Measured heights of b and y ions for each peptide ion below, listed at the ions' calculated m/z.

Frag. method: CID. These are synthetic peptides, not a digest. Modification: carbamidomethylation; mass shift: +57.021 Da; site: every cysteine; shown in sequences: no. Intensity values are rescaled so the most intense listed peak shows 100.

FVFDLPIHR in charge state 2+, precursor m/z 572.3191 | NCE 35
175.119 3 y1
247.144 22 b2
261.661 3 y4^2
312.178 6 y2
318.203 12 y5^2
394.213 4 b3
425.262 3 y3
449.251 100 y7^2
485.263 1 b8^2
498.785 12 y8^2
509.239 18 b4
522.315 95 y4
622.324 17 b5
635.399 37 y5
719.376 1 b6
750.426 30 y6
832.460 1 b7
897.494 73 y7
969.519 7 b8
996.562 1 y8

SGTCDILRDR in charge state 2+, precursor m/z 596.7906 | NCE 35
175.119 18 y1
246.108 2 b3
290.146 8 y2
336.711 41 y5^2
394.225 5 y6^2
406.139 3 b4
446.247 3 y3
452.221 2 b8^2
474.240 8 y7^2
509.735 3 b9^2
521.166 19 b5
524.764 11 y8^2
553.275 4 y9^2
559.331 6 y4
634.250 3 b6
672.415 23 y5
747.334 3 b7
787.442 3 y6
903.435 12 b8
947.473 2 y7
1018.462 100 b9
1048.520 1 y8

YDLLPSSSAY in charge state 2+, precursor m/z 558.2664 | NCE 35
182.081 6 y1
253.118 2 y2
279.098 4 b2
340.150 3 y3
392.182 33 b3
427.182 2 y4
505.266 55 b4
514.214 3 y5
602.318 1 b5
611.267 100 y6
689.350 1 b6
724.351 7 y7
776.383 8 b7
837.435 3 y8
863.415 2 b8
934.452 15 b9
952.462 1 y9

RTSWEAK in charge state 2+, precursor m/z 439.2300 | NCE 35
147.113 23 y1
218.150 32 y2
258.156 28 b2
266.137 9 b4^2
267.140 2 y4^2
310.656 19 y5^2
345.188 8 b3
347.193 8 y3
361.179 100 y6^2
366.177 63 b6^2
531.267 11 b4
533.272 58 y4
660.310 77 b5
721.352 5 y6
731.347 59 b6

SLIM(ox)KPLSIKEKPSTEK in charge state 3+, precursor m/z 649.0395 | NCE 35
201.123 10 b2
232.621 1 y4^2
276.155 14 y2
281.148 1 y5^2
295.173 2 b5^2
314.207 7 b3
345.195 2 y6^2
377.203 9 y3
400.241 7 b7^2
461.243 10 b4
464.235 9 y4
473.764 8 y8^2
500.299 3 b9^2
530.306 17 y9^2
561.288 99 y5
564.346 15 b10^2
573.822 10 y10^2
589.338 13 b5
628.868 47 b11^2
630.364 24 y11^2
678.890 72 y12^2
686.391 8 b6
689.383 17 y6
692.915 15 b12^2
741.442 5 b13^2
742.938 72 y13^2
784.958 27 b14^2
799.475 20 b7
816.455 93 y14^2
818.425 43 y7
835.482 16 b15^2
872.997 100 y15^2
886.507 14 b8
900.003 38 b16^2
929.540 3 y16^2
946.520 10 y8
999.591 12 b9
1059.604 1 y9
1127.686 3 b10
1146.636 2 y10
1256.728 2 b11
1259.721 1 y11
1356.773 2 y12
1384.823 1 b12

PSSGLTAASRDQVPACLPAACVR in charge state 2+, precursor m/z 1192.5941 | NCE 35
434.218 4 y3
442.230 4 b5
505.255 1 y4
522.259 2 b11^2
543.277 2 b6
576.292 3 y5
586.289 1 b12^2
614.314 6 b7
671.342 3 y12^2
673.345 28 y6
685.352 3 b8
728.855 2 y13^2
772.384 1 b9
786.429 10 y7
799.883 5 b16^2
850.422 7 y15^2
856.425 5 b17^2
904.952 5 b18^2
921.459 14 y17^2
928.485 12 b10
940.470 5 b19^2
946.460 15 y8
971.983 8 y18^2
975.989 2 b20^2
1017.497 4 y9
1028.525 3 y19^2
1043.512 100 b11
1056.004 5 b21^2
1057.036 3 y20^2
1100.552 8 y21^2
1114.550 86 y10
1144.068 15 y22^2
1171.570 22 b12
1213.618 14 y11
1270.639 26 b13
1341.677 79 y12
1367.691 1 b14
1438.729 11 b15
1456.703 24 y13
1598.759 4 b16
1699.837 1 y15
1711.843 15 b17
1879.933 3 b19
1950.970 1 b20

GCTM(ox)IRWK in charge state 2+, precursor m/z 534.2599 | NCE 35
218.059 25 b2
319.107 10 b3
333.192 41 y2
368.167 1 b6^2
375.210 13 y5^2
425.734 85 y6^2
461.207 8 b7^2
466.142 16 b4
489.293 100 y3
505.749 60 y7^2
579.227 9 b5
602.377 54 y4
735.328 64 b6
749.413 46 y5
850.460 75 y6
921.407 48 b7
1010.491 2 y7

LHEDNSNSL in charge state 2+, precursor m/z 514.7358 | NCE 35
219.134 24 y2
248.114 1 b4^2
251.150 6 b2
305.135 1 b5^2
333.177 3 y3
348.651 1 b6^2
380.193 4 b3
405.672 6 b7^2
420.209 5 y4
449.188 100 b8^2
458.194 3 y8^2
495.220 4 b4
534.252 2 y5
609.263 16 b5
649.279 3 y6
696.295 10 b6
778.321 3 y7
810.338 48 b7
897.370 32 b8
915.380 2 y8

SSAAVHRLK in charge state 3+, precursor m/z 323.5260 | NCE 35
147.113 8 y1
175.071 12 b2
208.653 1 y3^2
246.108 5 b3
260.197 1 y2
277.140 1 b6^2
277.182 1 y4^2
326.716 1 y5^2
355.191 1 b7^2
362.235 6 y6^2
397.753 100 y7^2
411.733 4 b8^2
416.214 1 b5
416.298 1 y3
441.269 20 y8^2
553.273 1 b6
553.357 1 y4
652.425 1 y5
709.374 1 b7
723.462 1 y6